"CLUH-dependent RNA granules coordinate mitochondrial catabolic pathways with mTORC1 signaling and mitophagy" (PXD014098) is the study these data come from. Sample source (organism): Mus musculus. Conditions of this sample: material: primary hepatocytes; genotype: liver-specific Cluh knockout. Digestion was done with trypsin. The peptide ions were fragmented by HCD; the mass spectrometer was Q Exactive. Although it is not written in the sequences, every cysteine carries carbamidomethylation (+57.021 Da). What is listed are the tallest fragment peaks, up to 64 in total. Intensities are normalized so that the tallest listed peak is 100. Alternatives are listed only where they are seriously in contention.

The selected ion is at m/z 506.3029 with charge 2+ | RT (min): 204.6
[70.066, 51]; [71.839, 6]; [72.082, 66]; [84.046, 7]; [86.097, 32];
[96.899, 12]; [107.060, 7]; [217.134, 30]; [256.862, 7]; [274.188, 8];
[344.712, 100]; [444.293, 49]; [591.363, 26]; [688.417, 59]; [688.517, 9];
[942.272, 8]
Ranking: {"(pyro)-QLVPFGLVR": "99%"}
Chemical formula: C49H78N12O11 | Precursor error: -0.1 ppm | Intensity explained: 84% | Cleavages seen: 4 of 8 | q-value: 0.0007 | Protein: NADPH:adrenodoxin oxidoreductase, mitochondrial (Fdxr, Q61578) | Residues: 74-82 | Taxon: Mus musculus | Measured neutral mass: 1010.591 Da | Stretches of unproven order: Q1-V3, G6-L7, V8-R9
What each peak is: 344.71 [y6²⁺]; 72.08 [imm V]; 688.42 [y6]; 70.07 [imm P]; 444.29 [y4]; 86.10 [imm L/I]; 591.36 [y5]; 274.19 [y2]; 84.05 [a1]